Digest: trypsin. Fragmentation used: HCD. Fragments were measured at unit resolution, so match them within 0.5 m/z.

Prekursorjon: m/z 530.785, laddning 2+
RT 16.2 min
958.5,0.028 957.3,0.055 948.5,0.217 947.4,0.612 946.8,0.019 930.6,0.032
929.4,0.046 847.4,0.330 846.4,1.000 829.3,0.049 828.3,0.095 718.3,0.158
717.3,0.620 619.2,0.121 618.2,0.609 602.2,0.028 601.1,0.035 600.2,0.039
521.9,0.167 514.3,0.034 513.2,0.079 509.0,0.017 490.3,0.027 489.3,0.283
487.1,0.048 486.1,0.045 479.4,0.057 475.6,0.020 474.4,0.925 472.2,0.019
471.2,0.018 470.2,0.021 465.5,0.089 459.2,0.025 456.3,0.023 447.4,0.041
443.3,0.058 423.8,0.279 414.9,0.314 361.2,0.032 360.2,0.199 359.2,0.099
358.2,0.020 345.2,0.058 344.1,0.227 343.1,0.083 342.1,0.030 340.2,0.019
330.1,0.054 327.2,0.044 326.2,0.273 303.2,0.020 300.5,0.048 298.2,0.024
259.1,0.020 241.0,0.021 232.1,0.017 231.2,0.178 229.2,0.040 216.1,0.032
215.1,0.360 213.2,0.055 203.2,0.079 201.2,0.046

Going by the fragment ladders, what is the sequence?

The neutral mass calculated from the precursor m/z 530.785 and charge 2+ is 1059.555 Da.

y series from the C-terminal end, starting value H2O + H+ (19.018):
y2 303.2: +284.2 = possibly F + H, or H + M(+15.99), or K/Q + R
y3 360.2: +57.0 = G
y4 489.3: +129.1 = E
y5 618.2: +128.9 = E
y6 717.3: +99.1 = V
y7 846.4: +129.1 = E
y8 947.4: +101.0 = T
Delta (MH+ - last y): 113.2 = L/I

Here is the b series, read from the N-terminus and starting from a proton (1.007):
b2 215.1: +214.1 = possibly D + V, or L/I + T
b3 344.1: +129.0 = E
b4 443.3: +99.2 = V

What the steps support is LTEVEEG[284.2]; they leave the rest open. Any L could be I.

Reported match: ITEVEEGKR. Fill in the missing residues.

284.2 Da is KR, whose residues add up to 284.196.
Peptide mass: 1059.556 Da (calculated).

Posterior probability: 99%
Labelled peaks: 303.2 y2, 360.2 y3, 489.3 y4, 618.2 y5, 717.3 y6, 359.2 y6 2+, 846.4 y7, 423.8 y7 2+, 947.4 y8, 474.4 y8 2+, 215.1 b2, 344.1 b3, 443.3 b4, 342.1 y3-H2O, 343.1 y3-NH3, 472.2 y4-NH3, 600.2 y5-H2O, 828.3 y7-H2O, 414.9 y7-H2O 2+, 929.4 y8-H2O, 326.2 b3-H2O, 521.9 p-H2O 2+, 361.2 y3 M+1, 490.3 y4 M+1, 619.2 y5 M+1, 718.3 y6 M+1, 847.4 y7 M+1, 930.6 y8-H2O M+1, 948.5 y8 M+1